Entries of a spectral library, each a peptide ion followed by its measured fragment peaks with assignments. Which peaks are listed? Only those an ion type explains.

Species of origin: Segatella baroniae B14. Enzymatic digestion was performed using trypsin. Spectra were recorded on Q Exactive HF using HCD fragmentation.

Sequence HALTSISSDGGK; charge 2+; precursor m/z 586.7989
84.081 | 142 (Imm-K-NH3)
86.097 | 71 (Imm-L/I)
110.072 | 944 (Imm-H)
129.103 | 192 (y1-H2O)
130.087 | 88 (y1-NH3)
147.113 | 131 (y1)
157.134 | 18 (internal-AL-CO)
181.109 | 412 (a2)
185.129 | 16 (internal-AL)
186.125 | 23 (y2-H2O)
204.135 | 70 (y2)
209.104 | 1000 (b2)
261.156 | 333 (y3)
304.177 | 294 (b3-H2O)
322.187 | 128 (b3)
376.183 | 83 (y4)
405.225 | 61 (b4-H2O)
423.234 | 49 (b4)
463.215 | 126 (y5)
550.248 | 240 (y6)
577.795 | 210 (p-H2O²⁺)
605.342 | 56 (b6-H2O)
623.353 | 36 (b6)
663.333 | 79 (y7)
750.364 | 177 (y8)
833.403 | 32 (y9-H2O)
851.412 | 355 (y9)
894.433 | 28 (b9-H2O)
912.442 | 62 (b9)
946.483 | 54 (y10-H2O)
964.496 | 570 (y10)
1035.533 | 323 (y11)
Estimated confidence: very high, 99%

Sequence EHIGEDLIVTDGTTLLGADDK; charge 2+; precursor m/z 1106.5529
249.098 | 495 (b2-H2O)
262.139 | 223 (y2)
267.108 | 805 (b2)
362.180 | 149 (b3-H2O)
377.168 | 151 (y3)
380.193 | 490 (b3)
448.203 | 116 (y4)
505.224 | 657 (y5)
548.246 | 101 (b5-H2O)
566.261 | 141 (b5)
618.309 | 486 (y6)
663.271 | 414 (b6-H2O)
681.289 | 378 (b6)
766.375 | 155 (a7)
776.357 | 326 (b7-H2O)
794.368 | 536 (b7)
832.447 | 171 (y8)
879.456 | 166 (a8)
889.447 | 233 (b8-H2O)
907.452 | 629 (b8)
988.508 | 139 (b9-H2O)
990.510 | 712 (y10)
1006.517 | 408 (b9)
1089.546 | 369 (b10-H2O)
1097.551 | 250 (p-H2O²⁺)
1206.584 | 838 (y12)
1222.591 | 121 (b11)
1305.651 | 1000 (y13)
1531.820 | 215 (y15)
1646.848 | 231 (y16)
1707.877 | 119 (b16)
1775.877 | 100 (y17)
1832.922 | 531 (y18)
1946.000 | 240 (y19)
Estimated confidence: very high, 99%

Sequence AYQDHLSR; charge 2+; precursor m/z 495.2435
84.045 | 117 (Imm-Q-NH3)
86.097 | 33 (Imm-L/I)
101.071 | 285 (Imm-Q)
110.072 | 64 (Imm-H)
112.087 | 20 (Imm-R-NH3)
136.076 | 835 (Imm-Y)
175.119 | 138 (y1)
207.113 | 1000 (a2)
235.108 | 170 (b2)
244.093 | 64 (internal-QD)
251.150 | 29 (internal-HL)
253.091 | 29 (internal-DH)
256.650 | 94 (y4²⁺)
262.151 | 239 (y2)
292.130 | 67 (internal-YQ)
314.163 | 42 (y5²⁺)
363.164 | 24 (b3)
366.176 | 23 (internal-DHL)
369.188 | 313 (y6-H2O²⁺)
369.681 | 473 (y6-NH3²⁺)
375.235 | 232 (y3)
378.193 | 124 (y6²⁺)
381.151 | 18 (internal-QDH)
407.157 | 29 (internal-YQD)
450.723 | 26 (y7-H2O²⁺)
451.214 | 37 (y7-NH3²⁺)
459.725 | 409 (y7²⁺)
486.239 | 26 (p-H2O²⁺)
486.734 | 56 (p-NH3²⁺)
512.294 | 579 (y4)
587.256 | 52 (a5)
609.308 | 25 (y5-H2O)
610.296 | 25 (y5-NH3)
615.249 | 37 (b5)
627.321 | 562 (y5)
728.332 | 20 (b6)
737.369 | 85 (y6-H2O)
738.354 | 199 (y6-NH3)
755.380 | 644 (y6)
918.446 | 28 (y7)
Estimated confidence: very high, 99%

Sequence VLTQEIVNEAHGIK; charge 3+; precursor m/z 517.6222
110.071 | 75 (Imm-H)
129.102 | 318 (y1-H2O)
130.086 | 149 (y1-NH3)
147.113 | 237 (y1)
185.165 | 1000 (a2)
213.159 | 352 (b2)
317.217 | 196 (y3)
359.155 | 433 (internal-TQE)
434.237 | 89 (y8²⁺)
454.281 | 268 (y4)
472.239 | 170 (internal-LTQE)
525.314 | 239 (y5)
553.297 | 113 (b5-H2O)
571.309 | 93 (b5)
610.324 | 159 (y11-H2O²⁺)
610.822 | 216 (y11-NH3²⁺)
654.357 | 218 (y6)
666.385 | 104 (b6-H2O)
669.852 | 108 (y12²⁺)
670.350 | 112 (y12²⁺ M+1)
768.398 | 642 (y7)
867.468 | 640 (y8)
980.550 | 299 (y9)
1091.578 | 70 (y10-H2O)
1109.594 | 404 (y10)
Estimated confidence: very high, 99%